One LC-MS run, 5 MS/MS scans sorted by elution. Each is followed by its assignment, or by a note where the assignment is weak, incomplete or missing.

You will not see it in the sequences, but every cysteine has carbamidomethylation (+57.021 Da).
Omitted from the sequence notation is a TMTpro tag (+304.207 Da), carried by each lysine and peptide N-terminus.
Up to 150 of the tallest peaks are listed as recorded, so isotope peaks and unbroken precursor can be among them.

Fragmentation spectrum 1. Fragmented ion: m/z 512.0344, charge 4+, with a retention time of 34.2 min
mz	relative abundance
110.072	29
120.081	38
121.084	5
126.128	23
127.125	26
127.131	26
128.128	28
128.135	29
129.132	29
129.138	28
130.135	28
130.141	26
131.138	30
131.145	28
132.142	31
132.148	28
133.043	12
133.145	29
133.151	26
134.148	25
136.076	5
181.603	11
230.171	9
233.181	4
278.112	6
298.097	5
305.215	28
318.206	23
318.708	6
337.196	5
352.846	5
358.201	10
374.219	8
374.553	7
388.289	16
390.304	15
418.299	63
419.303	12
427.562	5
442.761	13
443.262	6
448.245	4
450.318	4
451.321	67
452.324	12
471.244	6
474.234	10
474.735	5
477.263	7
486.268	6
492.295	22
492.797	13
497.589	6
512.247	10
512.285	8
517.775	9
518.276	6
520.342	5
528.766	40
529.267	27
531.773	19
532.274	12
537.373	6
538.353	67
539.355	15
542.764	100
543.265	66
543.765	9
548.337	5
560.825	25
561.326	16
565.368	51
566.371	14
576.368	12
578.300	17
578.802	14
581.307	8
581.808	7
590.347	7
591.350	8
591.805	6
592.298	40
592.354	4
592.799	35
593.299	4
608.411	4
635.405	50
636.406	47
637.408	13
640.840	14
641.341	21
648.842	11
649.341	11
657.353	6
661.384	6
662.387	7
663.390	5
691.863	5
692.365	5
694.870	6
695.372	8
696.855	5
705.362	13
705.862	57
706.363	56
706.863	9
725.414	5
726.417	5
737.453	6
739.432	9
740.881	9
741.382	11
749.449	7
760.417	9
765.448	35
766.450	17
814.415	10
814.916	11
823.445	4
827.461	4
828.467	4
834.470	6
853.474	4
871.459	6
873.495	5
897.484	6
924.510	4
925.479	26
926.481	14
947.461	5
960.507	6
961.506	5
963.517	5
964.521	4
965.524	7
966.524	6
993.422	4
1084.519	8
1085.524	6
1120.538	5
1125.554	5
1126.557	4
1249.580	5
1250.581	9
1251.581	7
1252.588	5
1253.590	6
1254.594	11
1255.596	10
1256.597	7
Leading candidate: no confident match

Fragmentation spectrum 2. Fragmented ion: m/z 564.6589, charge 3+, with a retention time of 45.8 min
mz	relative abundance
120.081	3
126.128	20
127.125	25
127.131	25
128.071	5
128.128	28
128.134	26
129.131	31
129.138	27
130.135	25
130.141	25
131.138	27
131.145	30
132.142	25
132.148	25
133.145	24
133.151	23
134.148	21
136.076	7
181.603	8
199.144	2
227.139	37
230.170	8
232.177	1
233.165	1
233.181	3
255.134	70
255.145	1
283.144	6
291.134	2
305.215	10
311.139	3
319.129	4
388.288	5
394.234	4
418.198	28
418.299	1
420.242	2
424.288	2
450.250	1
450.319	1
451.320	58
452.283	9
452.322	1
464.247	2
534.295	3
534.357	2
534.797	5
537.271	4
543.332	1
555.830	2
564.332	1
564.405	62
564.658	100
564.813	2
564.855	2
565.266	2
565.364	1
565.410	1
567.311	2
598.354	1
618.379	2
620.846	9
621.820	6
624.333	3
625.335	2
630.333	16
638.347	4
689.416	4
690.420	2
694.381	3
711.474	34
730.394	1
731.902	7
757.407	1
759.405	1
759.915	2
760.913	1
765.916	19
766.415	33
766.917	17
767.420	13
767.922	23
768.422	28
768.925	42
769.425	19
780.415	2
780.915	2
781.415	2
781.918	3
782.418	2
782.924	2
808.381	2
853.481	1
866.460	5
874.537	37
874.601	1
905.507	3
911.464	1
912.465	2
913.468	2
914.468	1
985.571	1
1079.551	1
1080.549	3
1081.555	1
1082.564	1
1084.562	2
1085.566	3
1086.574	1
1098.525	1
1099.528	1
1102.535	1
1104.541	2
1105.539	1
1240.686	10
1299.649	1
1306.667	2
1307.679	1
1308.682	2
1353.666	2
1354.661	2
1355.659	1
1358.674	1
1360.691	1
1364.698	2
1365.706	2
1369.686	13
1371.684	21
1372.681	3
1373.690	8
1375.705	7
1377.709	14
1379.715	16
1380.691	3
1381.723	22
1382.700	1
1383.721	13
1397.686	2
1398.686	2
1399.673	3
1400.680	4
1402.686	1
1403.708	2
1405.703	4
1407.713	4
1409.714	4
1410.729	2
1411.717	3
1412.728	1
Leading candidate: no reliable match

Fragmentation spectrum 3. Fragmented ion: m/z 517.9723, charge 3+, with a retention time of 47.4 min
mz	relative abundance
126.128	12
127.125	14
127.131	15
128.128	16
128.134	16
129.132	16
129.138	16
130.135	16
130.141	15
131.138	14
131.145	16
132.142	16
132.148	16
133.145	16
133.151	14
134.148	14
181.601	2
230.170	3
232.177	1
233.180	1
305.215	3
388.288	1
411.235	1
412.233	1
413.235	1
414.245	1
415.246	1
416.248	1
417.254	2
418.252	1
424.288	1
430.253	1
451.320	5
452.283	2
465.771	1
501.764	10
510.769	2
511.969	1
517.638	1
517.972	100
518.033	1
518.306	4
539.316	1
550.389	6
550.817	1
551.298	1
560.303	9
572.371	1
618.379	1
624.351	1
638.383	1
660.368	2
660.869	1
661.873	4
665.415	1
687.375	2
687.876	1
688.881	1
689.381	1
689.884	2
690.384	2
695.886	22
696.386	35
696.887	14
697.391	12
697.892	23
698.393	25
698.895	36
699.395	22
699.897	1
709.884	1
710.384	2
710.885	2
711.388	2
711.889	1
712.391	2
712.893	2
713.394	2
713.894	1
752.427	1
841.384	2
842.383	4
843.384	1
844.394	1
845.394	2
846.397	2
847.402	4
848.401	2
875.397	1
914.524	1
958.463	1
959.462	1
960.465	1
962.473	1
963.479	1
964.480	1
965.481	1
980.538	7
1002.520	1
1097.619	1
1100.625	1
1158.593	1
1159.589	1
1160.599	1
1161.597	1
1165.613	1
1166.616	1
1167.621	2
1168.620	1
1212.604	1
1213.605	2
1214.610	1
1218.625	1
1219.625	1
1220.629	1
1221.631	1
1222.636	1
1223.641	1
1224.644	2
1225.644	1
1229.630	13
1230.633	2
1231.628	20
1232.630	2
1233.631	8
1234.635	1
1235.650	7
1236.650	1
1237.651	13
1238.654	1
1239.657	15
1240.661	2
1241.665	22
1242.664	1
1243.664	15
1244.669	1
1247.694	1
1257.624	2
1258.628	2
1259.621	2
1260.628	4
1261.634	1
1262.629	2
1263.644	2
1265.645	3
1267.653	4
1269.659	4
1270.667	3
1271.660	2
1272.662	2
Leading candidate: FSVNLDVK + a sodium ion in place of a proton (+21.982 Da) (site open) [40%]
Fragment ions: 126.128 reporter | 127.125 reporter | 127.131 reporter | 128.128 reporter | 128.134 reporter | 129.132 reporter | 129.138 reporter | 130.135 reporter | 130.141 reporter | 131.138 reporter | 131.145 reporter | 132.142 reporter | 132.148 reporter | 133.145 reporter | 133.151 reporter | 134.148 reporter | 305.215 intact tag | 424.288 a1 | 451.320 y1 | 452.283 b1 | 511.969 precursor-H2O^3 | 517.972 precursor^3 | 518.306 precursor^3 isotope | 539.316 b2 | 550.389 y2 | 550.817 y7^2 | 638.383 b3 | 752.427 b4 | 914.524 y5 | 1002.520 b6 | 1100.625 y7

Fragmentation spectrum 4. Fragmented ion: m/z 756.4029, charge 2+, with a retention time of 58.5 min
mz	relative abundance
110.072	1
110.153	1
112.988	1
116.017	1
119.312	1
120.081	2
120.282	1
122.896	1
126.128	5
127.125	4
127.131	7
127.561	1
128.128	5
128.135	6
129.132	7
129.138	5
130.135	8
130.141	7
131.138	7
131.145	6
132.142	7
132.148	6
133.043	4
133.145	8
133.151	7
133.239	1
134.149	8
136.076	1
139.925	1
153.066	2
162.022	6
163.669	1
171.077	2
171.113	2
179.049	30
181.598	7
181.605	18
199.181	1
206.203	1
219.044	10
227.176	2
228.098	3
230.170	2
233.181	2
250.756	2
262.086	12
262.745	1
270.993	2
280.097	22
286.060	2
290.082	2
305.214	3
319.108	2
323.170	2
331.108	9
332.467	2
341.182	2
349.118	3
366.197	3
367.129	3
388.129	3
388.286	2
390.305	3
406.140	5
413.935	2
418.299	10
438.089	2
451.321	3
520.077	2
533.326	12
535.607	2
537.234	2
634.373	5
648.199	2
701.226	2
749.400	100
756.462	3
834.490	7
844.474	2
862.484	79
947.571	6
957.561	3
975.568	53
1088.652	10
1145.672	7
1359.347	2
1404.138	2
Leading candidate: LDTDILLGSTC [99%]
Modifications: only the fixed ones
Chemical formula: C58[13C]7H111N13[15N]2O23S
Error: +2.6 ppm
Cleavages seen: 10 of 10
Source protein: Glycerol-3-phosphate phosphatase (Pgp, Q8CHP8)
Protein positions: 262-272
Organism: Mus musculus
Order not shown by the fragments: none
Fragment ions: 126.128 reporter | 127.125 reporter | 127.131 reporter | 128.128 reporter | 128.135 reporter | 129.132 reporter | 129.138 reporter | 130.135 reporter | 130.141 reporter | 131.138 reporter | 131.145 reporter | 132.142 reporter | 132.148 reporter | 133.043 C(cam) immonium | 133.145 reporter | 133.151 reporter | 134.149 reporter | 171.113 int LG | 179.049 y1 | 199.181 int IL-CO | 227.176 int IL | 262.086 y2-H2O | 280.097 y2 | 305.214 intact tag | 349.118 y3-H2O | 367.129 y3 | 390.305 a1 | 406.140 y4-H2O | 418.299 b1 | 533.326 b2 | 537.234 y5 | 634.373 b3 | 749.400 b4 | 834.490 a5 | 844.474 b5-H2O | 862.484 b5 | 947.571 a6 | 957.561 b6-H2O | 975.568 b6 | 1088.652 b7 | 1145.672 b8

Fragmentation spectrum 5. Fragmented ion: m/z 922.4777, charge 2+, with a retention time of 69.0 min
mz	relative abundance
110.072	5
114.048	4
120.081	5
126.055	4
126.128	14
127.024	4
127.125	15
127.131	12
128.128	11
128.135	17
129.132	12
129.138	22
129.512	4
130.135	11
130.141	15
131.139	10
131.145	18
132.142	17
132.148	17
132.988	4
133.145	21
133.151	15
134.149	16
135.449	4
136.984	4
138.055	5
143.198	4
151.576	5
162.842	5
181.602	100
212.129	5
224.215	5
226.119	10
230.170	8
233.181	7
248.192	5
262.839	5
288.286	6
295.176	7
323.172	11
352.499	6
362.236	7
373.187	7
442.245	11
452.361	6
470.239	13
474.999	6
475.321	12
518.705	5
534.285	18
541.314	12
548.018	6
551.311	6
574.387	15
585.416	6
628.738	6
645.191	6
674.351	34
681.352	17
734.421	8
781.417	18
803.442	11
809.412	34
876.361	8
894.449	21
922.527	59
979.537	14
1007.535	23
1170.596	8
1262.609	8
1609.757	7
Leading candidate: GLVCCLYPPGAFVS [99%]
Modifications: only the fixed ones
Chemical formula: C78[13C]7H131N17[15N]2O22S2
Error: +4.1 ppm
Cleavages seen: 7 of 13
Source protein: Phospholipase A-2-activating protein (Plaa, P27612)
Protein positions: 23-36
Organism: Mus musculus
Order not shown by the fragments: P8-S14
Fragment ions: 120.081 F immonium | 126.128 reporter | 127.125 reporter | 127.131 reporter | 128.128 reporter | 128.135 reporter | 129.132 reporter | 129.138 reporter | 130.135 reporter | 130.141 reporter | 131.139 reporter | 131.145 reporter | 132.142 reporter | 132.148 reporter | 133.145 reporter | 133.151 reporter | 134.149 reporter | 226.119 int PGA | 323.172 int PPGA | 362.236 b1 | 373.187 int LVC | 470.239 int PPGAF | 475.321 b2 | 574.387 b3 | 674.351 y7 | 734.421 b4 | 894.449 b5 | 979.537 a6 | 1007.535 b6 | 1170.596 b7

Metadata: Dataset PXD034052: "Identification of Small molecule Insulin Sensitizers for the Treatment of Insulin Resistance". In terms of species, the sample is from Mus musculus. The sample: multiplex: pooled TMTpro-16plex channels of mixed experimental conditions. Digestion of the proteins employed trypsin. Mass spectrometer: Orbitrap Eclipse. Fragmentation method: HCD.